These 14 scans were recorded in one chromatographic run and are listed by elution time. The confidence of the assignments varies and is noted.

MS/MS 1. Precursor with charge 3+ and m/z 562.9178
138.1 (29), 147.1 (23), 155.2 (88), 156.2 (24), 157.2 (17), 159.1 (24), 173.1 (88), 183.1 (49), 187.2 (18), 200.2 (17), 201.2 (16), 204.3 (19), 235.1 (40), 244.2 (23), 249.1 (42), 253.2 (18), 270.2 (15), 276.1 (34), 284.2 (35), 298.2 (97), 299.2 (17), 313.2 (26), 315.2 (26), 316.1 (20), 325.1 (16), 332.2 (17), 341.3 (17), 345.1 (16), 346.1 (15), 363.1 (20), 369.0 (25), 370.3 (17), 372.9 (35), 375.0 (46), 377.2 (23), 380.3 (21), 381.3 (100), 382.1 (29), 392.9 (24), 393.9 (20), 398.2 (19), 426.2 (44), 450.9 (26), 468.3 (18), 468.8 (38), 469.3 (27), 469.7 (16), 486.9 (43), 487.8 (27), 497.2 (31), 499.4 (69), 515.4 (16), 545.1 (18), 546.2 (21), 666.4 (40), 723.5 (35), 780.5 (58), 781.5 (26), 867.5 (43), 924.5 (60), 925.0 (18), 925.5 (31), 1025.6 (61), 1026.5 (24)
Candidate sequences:
* EADAGAM[Oxidation]TGSGGPTSPHK (very high, 99%)
From protein: Heterogeneous nuclear ribonucleoprotein K isoform X1 (LOC409007, A0A7M7GSW6); Location: 49-66
Assignments: [(147.1, "y1"), (173.1, "a2"), (183.1, "b2-H2O"), (284.2, "y2"), (381.3, "y3"), (426.2, "b5-H2O"), (468.3, "y4"), (515.4, "b6"), (666.4, "y6"), (723.5, "y7"), (780.5, "y8"), (781.5, "y8 M+1"), (867.5, "y9"), (924.5, "y10"), (1025.6, "y11"), (1026.5, "y11 M+1")]

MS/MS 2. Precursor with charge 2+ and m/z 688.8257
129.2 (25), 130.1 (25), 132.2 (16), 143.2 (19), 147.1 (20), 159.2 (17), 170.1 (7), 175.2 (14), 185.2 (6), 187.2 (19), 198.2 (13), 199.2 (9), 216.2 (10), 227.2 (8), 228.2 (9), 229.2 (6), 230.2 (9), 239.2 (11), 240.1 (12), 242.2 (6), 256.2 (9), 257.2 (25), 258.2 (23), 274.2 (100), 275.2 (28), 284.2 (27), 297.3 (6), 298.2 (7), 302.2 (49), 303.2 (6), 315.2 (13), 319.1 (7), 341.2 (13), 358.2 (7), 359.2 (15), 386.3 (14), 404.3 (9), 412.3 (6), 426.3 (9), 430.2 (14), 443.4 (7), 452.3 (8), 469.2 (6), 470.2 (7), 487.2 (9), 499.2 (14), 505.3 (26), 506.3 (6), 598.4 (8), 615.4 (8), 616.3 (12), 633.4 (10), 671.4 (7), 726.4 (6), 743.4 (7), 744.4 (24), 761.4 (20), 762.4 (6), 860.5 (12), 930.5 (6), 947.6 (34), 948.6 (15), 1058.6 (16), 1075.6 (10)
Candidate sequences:
* KWDADEDVDRK (very high, 99%)
From protein: Glucose-induced degradation protein 4 homolog (LOC102655030, A0A7M7MQJ4); Location: 93-103
Assignments: [(129.2, "y1-H2O"), (147.1, "y1"), (159.2, "immonium W"), (297.3, "b2-H2O"), (298.2, "b2-NH3"), (315.2, "b2"), (412.3, "b3-H2O"), (430.2, "b3"), (598.4, "b5-H2O"), (615.4, "y5-NH3"), (616.3, "b5"), (743.4, "y6-H2O"), (744.4, "y6-NH3"), (761.4, "y6"), (762.4, "y6 M+1"), (860.5, "b7"), (930.5, "y8-NH3"), (947.6, "y8"), (948.6, "y8 M+1")]

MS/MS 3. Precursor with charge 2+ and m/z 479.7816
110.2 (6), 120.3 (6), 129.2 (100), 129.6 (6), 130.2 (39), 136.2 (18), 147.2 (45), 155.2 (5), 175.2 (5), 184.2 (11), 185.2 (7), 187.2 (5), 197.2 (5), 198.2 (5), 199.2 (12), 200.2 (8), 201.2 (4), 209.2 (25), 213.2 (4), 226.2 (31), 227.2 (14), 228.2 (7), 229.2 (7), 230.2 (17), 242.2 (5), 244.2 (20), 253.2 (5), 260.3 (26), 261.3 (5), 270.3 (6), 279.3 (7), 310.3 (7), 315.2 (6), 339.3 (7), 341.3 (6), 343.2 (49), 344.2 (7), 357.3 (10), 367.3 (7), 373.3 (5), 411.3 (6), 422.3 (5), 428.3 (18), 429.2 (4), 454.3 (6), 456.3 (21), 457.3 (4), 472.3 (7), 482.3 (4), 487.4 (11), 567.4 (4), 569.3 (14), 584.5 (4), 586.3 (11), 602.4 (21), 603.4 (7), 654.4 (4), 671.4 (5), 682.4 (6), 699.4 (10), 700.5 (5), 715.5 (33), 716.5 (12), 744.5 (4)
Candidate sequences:
* DKIDNIIK (high, 90%)
Assignments: [(129.2, "y1-H2O"), (147.2, "y1"), (226.2, "b2-H2O"), (242.2, "y2-H2O"), (244.2, "b2"), (260.3, "y2"), (339.3, "b3-H2O"), (357.3, "b3"), (373.3, "y3"), (454.3, "b4-H2O"), (472.3, "b4"), (487.4, "y4"), (569.3, "b5-NH3"), (584.5, "y5-H2O"), (586.3, "b5"), (602.4, "y5"), (603.4, "y5 M+1"), (671.4, "a6"), (682.4, "b6-NH3"), (699.4, "b6"), (700.5, "b6 M+1"), (715.5, "y6"), (716.5, "y6 M+1")]

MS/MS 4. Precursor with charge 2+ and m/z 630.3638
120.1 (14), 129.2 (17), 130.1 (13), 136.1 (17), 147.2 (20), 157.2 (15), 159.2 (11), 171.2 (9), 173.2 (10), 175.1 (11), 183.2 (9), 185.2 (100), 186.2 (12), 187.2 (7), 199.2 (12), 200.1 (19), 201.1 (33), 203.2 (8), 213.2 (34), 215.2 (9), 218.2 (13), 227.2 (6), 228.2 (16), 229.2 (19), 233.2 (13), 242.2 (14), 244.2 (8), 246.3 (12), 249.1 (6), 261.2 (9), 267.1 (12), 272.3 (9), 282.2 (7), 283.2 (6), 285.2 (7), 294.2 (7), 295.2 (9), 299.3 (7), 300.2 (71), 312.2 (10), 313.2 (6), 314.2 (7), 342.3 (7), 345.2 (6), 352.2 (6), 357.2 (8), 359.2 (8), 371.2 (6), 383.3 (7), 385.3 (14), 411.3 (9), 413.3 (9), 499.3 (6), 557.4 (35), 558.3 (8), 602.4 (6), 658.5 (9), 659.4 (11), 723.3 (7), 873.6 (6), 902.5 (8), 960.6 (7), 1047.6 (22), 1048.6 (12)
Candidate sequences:
* VLSSNTTPTIVK (very high, 99%)
From protein: Moesin/ezrin/radixin homolog 1 (LOC408792, A0A7M7L620); Location: 700-711
Assignments: [(129.2, "y1-H2O"), (147.2, "y1"), (185.2, "a2"), (213.2, "b2"), (228.2, "y2-H2O"), (229.2, "y2-NH3"), (246.3, "y2"), (272.3, "a3"), (282.2, "b3-H2O"), (300.2, "b3"), (342.3, "y3-NH3"), (557.4, "y5"), (558.3, "y5 M+1"), (602.4, "b6"), (658.5, "y6"), (960.6, "y9"), (1047.6, "y10"), (1048.6, "y10 M+1")]

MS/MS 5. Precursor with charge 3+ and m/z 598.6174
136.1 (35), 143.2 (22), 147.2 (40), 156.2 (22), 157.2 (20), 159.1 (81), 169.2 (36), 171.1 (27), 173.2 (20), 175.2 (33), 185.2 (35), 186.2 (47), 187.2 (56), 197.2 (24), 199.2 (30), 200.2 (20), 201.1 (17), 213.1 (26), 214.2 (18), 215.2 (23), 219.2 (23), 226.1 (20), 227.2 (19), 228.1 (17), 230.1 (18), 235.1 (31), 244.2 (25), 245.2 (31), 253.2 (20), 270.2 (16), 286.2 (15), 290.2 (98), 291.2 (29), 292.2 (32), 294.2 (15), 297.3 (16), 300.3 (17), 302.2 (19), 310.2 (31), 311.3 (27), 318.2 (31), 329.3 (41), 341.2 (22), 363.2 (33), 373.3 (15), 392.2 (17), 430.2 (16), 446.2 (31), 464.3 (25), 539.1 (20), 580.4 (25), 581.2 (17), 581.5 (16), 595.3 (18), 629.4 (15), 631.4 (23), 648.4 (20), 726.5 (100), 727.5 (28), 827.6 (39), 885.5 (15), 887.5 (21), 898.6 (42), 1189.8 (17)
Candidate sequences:
* MWDATPGHATPGAATPGR (very high, 99%)
From protein: Splicing factor 3B subunit 1 isoform X1 (551331, A0A7M7R997); Location: 254-271
Assignments: [(159.1, "immonium W"), (175.2, "y1"), (215.2, "y2-NH3"), (290.2, "a2"), (318.2, "b2"), (329.3, "y3"), (430.2, "y4"), (595.3, "y13(2+)"), (629.4, "y7"), (726.5, "y8"), (727.5, "y8 M+1"), (827.6, "y9"), (898.6, "y10"), (1189.8, "y13")]

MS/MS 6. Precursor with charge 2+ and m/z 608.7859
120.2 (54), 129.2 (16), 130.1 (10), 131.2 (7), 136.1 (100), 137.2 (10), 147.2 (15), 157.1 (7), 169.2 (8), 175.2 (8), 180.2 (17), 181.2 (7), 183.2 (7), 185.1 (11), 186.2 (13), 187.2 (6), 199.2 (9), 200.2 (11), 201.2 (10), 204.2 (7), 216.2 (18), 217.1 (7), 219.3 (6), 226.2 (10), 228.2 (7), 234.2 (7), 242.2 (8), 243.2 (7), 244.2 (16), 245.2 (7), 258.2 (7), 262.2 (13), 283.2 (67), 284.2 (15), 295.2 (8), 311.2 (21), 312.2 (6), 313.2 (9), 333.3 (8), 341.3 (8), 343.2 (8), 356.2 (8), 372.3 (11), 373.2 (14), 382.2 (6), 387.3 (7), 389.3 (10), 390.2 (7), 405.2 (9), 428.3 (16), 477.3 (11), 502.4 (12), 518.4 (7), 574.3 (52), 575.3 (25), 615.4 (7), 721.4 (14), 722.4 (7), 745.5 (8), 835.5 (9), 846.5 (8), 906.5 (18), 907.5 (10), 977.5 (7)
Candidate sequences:
* YFANFPSQDK (very high, 99%)
From protein: Neprilysin-1 (100577845, A0A7M7GU97); Location: 519-528
Assignments: [(120.2, "immonium F"), (129.2, "y1-H2O"), (147.2, "y1"), (244.2, "y2-H2O"), (262.2, "y2"), (283.2, "a2"), (311.2, "b2"), (372.3, "y3-H2O"), (373.2, "y3-NH3"), (382.2, "b3"), (390.2, "y3"), (477.3, "y4"), (574.3, "y5"), (575.3, "y5 M+1"), (615.4, "a5"), (721.4, "y6"), (835.5, "y7"), (906.5, "y8"), (907.5, "y8 M+1")]

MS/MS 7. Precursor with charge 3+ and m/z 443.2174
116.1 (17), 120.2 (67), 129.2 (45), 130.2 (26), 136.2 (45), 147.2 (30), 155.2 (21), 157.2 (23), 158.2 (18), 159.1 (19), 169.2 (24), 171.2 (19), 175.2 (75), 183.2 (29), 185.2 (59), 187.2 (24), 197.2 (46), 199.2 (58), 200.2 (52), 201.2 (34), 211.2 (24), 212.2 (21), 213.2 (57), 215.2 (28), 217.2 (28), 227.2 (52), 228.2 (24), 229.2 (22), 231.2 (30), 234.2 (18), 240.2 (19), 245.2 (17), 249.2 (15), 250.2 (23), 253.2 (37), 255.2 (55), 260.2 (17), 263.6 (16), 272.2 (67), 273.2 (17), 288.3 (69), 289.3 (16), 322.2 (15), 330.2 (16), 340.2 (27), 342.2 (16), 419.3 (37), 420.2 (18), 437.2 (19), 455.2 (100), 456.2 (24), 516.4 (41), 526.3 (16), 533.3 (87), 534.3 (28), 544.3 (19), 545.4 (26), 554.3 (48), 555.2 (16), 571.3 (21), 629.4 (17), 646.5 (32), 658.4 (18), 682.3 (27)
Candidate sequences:
* SDHDVQINFPR (very high, 99%)
From protein: Vigilin (412111, A0A7M7GQV2); Location: 1045-1055
Assignments: [(120.2, "immonium F"), (157.2, "y1-H2O"), (175.2, "y1"), (272.2, "y2"), (322.2, "b3-H2O"), (340.2, "b3"), (419.3, "y3"), (437.2, "b4-H2O or y7(2+)"), (455.2, "b4 or b8(2+)"), (533.3, "y4"), (534.3, "y4 M+1"), (554.3, "b5"), (555.2, "b5 M+1"), (646.5, "y5"), (682.3, "b6")]

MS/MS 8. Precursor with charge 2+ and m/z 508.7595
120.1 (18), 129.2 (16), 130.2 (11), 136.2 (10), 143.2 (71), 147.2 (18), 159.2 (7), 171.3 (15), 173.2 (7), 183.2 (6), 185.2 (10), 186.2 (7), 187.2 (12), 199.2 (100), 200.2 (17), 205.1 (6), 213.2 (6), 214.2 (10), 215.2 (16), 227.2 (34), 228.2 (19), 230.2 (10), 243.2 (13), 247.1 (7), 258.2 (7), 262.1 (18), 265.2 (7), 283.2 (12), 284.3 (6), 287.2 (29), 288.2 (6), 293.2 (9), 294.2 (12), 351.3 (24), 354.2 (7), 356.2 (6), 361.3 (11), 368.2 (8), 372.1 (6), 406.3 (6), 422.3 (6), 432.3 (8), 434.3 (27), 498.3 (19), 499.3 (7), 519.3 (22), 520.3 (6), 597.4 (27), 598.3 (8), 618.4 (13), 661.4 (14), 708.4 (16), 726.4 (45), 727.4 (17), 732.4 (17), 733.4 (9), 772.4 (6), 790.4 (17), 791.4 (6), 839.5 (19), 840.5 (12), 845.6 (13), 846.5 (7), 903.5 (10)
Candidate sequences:
* ILEYFGM[Oxidation]K (very high, 99%)
From protein: Protein disulfide-isomerase (LOC551435, A0A7M7SQD3); Location: 299-306
Assignments: [(120.1, "immonium F"), (129.2, "y1-H2O"), (136.2, "immonium Y"), (147.2, "y1"), (199.2, "a2"), (227.2, "b2"), (294.2, "y2"), (351.3, "y3"), (356.2, "b3"), (498.3, "y4"), (499.3, "y4 M+1"), (519.3, "b4"), (520.3, "b4 M+1"), (661.4, "y5"), (772.4, "y6-H2O"), (790.4, "y6"), (791.4, "y6 M+1"), (903.5, "y7")]

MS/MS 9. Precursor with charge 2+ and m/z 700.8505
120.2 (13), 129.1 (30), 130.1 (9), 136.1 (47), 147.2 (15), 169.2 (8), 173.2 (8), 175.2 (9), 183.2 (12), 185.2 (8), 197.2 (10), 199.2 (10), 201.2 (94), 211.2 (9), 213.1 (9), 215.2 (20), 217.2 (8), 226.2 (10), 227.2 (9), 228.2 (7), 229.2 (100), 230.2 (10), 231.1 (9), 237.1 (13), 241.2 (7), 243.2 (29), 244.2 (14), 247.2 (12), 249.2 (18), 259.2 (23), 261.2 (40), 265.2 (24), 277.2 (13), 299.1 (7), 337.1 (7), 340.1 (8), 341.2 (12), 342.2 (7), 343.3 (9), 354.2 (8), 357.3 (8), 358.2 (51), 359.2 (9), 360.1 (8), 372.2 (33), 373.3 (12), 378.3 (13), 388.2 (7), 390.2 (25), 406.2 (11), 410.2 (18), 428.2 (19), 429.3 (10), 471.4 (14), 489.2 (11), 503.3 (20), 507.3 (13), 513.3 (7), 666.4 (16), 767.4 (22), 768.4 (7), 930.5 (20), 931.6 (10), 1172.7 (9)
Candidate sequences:
* VEELYTYIENK (very high, 99%)
From protein: PC4 and SFRS1-interacting protein (552332, A0A7M7RBI0); Location: 56-66
Assignments: [(129.1, "y1-H2O"), (136.1, "immonium Y"), (147.2, "y1"), (201.2, "a2"), (211.2, "b2-H2O"), (229.2, "b2"), (243.2, "y2-H2O"), (261.2, "y2"), (340.1, "b3-H2O"), (358.2, "b3"), (359.2, "b3 M+1"), (372.2, "y3-H2O"), (390.2, "y3"), (471.4, "b4"), (503.3, "y4"), (513.3, "y8-H2O(2+)"), (666.4, "y5"), (767.4, "y6"), (768.4, "y6 M+1"), (930.5, "y7"), (931.6, "y7 M+1"), (1172.7, "y9")]

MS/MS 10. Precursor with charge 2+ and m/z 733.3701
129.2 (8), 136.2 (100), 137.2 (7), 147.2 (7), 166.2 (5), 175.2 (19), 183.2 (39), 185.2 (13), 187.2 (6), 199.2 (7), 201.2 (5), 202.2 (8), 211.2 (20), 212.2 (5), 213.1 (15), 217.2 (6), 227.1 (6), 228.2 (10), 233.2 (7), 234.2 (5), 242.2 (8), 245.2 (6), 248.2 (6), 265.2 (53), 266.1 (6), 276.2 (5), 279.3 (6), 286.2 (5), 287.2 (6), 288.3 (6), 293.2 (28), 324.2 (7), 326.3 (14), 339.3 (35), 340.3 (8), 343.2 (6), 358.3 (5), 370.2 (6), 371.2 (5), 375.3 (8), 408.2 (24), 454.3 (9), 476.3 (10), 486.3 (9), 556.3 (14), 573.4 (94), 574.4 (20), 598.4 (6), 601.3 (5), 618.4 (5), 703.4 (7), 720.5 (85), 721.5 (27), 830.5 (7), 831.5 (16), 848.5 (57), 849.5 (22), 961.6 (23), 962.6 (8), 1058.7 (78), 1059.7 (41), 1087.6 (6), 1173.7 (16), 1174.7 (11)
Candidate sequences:
* YEDPLQFPTSLR (very high, 99%)
From protein: Alpha-2-macroglobulin receptor-associated protein (411533, A0A7M7R552); Location: 36-47
Assignments: [(175.2, "y1"), (265.2, "a2"), (276.2, "b2-NH3"), (288.3, "y2"), (293.2, "b2"), (358.3, "y3-NH3"), (375.3, "y3"), (408.2, "b3"), (476.3, "y4"), (556.3, "y5-NH3"), (573.4, "y5"), (574.4, "y5 M+1"), (601.3, "b5-NH3"), (618.4, "b5"), (703.4, "y6-NH3"), (720.5, "y6"), (721.5, "y6 M+1"), (830.5, "y7-H2O"), (831.5, "y7-NH3"), (848.5, "y7"), (849.5, "y7 M+1"), (961.6, "y8"), (1058.7, "y9"), (1059.7, "y9 M+1"), (1173.7, "y10"), (1174.7, "y10 M+1")]

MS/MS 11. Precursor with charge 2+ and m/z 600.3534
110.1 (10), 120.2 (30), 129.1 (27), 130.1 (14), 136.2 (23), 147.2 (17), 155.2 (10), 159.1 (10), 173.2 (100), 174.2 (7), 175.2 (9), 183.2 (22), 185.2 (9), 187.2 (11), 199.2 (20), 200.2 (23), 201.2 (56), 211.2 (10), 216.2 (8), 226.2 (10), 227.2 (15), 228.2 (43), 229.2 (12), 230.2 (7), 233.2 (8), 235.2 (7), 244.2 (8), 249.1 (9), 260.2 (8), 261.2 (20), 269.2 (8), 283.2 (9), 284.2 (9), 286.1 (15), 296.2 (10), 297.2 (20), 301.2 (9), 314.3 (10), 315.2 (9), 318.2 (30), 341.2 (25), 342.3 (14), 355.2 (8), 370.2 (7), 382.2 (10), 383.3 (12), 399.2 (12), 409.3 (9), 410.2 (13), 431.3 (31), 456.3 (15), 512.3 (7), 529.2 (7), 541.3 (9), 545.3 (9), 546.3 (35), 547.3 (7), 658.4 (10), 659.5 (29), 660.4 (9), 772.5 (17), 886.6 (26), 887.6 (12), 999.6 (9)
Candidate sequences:
* SLINLIDIGNK (very high, 99%)
From protein: cysteine--tRNA ligase (LOC725909, A0A7M7L518); Location: 406-416
Assignments: [(129.1, "y1-H2O"), (147.2, "y1"), (173.2, "a2"), (183.2, "b2-H2O"), (201.2, "b2"), (244.2, "y2-NH3"), (261.2, "y2"), (296.2, "b3-H2O"), (301.2, "y3-NH3"), (314.3, "b3"), (318.2, "y3"), (431.3, "y4"), (529.2, "y5-NH3"), (541.3, "b5"), (546.3, "y5"), (547.3, "y5 M+1"), (659.5, "y6"), (660.4, "y6 M+1"), (772.5, "y7"), (886.6, "y8"), (887.6, "y8 M+1"), (999.6, "y9")]

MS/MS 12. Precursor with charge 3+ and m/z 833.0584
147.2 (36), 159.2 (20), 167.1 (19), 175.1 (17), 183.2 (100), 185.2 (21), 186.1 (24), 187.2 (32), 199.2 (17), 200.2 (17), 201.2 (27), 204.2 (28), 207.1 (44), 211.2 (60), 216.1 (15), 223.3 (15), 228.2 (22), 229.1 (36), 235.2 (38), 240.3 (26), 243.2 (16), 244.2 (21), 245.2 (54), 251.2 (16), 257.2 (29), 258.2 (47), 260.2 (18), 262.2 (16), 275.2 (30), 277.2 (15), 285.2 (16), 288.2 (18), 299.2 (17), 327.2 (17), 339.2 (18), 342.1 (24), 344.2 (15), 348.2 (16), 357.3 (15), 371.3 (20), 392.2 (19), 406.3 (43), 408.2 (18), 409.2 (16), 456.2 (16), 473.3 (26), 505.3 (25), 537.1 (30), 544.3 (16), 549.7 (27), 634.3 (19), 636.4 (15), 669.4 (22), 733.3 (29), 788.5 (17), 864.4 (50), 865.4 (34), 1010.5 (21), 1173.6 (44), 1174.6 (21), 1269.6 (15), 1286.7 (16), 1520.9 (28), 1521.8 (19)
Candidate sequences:
* LPPM[Oxidation]YEVMPHLYFNDEVMQK (low, 60%)
* LPPMYEVM[Oxidation]PHLYFNDEVMQK (low, 40%)
The peaks do not settle the modification site.
From protein: Hexamerin 70b (Hex70b, Q6J4Q1); Location: 157-176
Assignments (best match): [(147.2, "y1"), (183.2, "a2"), (211.2, "b2"), (228.2, "b4(2+)"), (257.2, "y2-H2O"), (275.2, "y2"), (406.3, "y3"), (505.3, "y4"), (634.3, "y5"), (1010.5, "y8"), (1173.6, "y9"), (1174.6, "y9 M+1"), (1269.6, "y10-NH3"), (1286.7, "y10"), (1520.9, "y12"), (1521.8, "y12 M+1")]

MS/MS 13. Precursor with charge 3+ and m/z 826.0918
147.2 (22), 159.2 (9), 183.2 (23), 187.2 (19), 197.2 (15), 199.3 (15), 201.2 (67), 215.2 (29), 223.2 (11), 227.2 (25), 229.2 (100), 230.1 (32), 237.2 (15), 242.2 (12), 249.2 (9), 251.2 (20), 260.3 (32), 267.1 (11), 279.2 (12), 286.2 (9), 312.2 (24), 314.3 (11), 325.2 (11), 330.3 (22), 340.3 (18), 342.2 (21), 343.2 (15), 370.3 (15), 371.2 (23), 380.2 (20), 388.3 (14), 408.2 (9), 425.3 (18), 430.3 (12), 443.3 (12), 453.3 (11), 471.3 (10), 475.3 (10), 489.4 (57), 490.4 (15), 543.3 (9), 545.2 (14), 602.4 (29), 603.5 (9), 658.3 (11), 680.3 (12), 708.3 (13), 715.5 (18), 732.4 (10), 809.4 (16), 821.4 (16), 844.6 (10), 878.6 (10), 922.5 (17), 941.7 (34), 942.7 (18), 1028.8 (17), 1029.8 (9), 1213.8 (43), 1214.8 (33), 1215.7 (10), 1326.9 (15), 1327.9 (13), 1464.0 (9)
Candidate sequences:
* IDLTYDYEHLGQSPEIITQLK (very high, 99%)
From protein: NADH-ubiquinone oxidoreductase 75 kDa subunit, mitochondrial (Ndufs1, A0A7M6W5S3); Location: 442-462
Assignments: [(147.2, "y1"), (201.2, "a2"), (229.2, "b2"), (242.2, "y2-H2O"), (260.3, "y2"), (314.3, "a3"), (342.2, "b3"), (370.3, "y3-H2O"), (371.2, "y3-NH3"), (388.3, "y3"), (425.3, "b4-H2O"), (443.3, "b4"), (471.3, "y4-H2O or y8(2+)"), (489.4, "y4"), (490.4, "y4 M+1"), (602.4, "y5"), (603.5, "y5 M+1"), (715.5, "y6"), (732.4, "y13(2+)"), (844.6, "y7"), (878.6, "y15(2+)"), (941.7, "y8"), (942.7, "y8 M+1"), (1028.8, "y9"), (1029.8, "y9 M+1"), (1213.8, "y11"), (1214.8, "y11 M+1"), (1326.9, "y12"), (1327.9, "y12 M+1"), (1464.0, "y13")]

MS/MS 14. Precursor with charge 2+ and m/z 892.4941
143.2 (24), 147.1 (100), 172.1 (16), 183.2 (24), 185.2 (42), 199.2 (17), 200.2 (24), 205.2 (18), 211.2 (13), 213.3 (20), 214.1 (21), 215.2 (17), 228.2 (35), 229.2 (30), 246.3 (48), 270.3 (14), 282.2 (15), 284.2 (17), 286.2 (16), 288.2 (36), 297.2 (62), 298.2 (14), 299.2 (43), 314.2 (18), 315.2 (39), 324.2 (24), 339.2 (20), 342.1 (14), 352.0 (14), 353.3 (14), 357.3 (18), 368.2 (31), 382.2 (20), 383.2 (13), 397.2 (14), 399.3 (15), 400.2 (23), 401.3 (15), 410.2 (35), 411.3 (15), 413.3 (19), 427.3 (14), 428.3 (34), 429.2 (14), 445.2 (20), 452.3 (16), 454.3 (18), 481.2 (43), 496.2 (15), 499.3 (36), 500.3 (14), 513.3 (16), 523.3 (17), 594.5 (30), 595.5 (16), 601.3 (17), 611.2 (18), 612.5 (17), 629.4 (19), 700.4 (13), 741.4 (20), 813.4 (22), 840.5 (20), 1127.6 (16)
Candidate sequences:
* AAATIAIEVSEALVQAVQ (very high, 99%)
From protein: ATP synthase F(1) complex subunit delta, mitochondrial (552682, A0A7M7LK79); Location: 144-161
Assignments: [(143.2, "b2"), (147.1, "y1"), (214.1, "b3"), (228.2, "y2-H2O"), (246.3, "y2"), (297.2, "b4-H2O"), (299.2, "y3-H2O"), (315.2, "b4"), (400.2, "a5"), (410.2, "b5-H2O"), (427.3, "y4-H2O"), (428.3, "b5"), (429.2, "b5 M+1"), (445.2, "y4"), (481.2, "b6-H2O"), (499.3, "b6"), (500.3, "b6 M+1"), (594.5, "b7-H2O"), (612.5, "b7"), (741.4, "b8"), (840.5, "b9"), (1127.6, "b12")]

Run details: In terms of species, the sample is from Apis mellifera. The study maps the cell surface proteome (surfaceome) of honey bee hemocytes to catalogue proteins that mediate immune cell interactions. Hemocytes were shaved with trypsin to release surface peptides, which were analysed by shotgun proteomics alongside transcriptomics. Hemolymph hemocytes pelleted, washed with EDTA-DPBS or EDTA-ABC, cell-surface shaving with trypsin 1 h at 37°C, supernatant further digested 16 h, Omix tip cleanup; nano LC (uPAC column) on Orbitrap Exploris 240, 60 min DDA shotgun. The sample: material: hemocytes; extract: cell-surface tryptic shaving peptides. Proteins were cut into peptides with trypsin. Instrument = Orbitrap Exploris 240; fragmentation = HCD. Expect fragment mass errors of up to 0.5 m/z.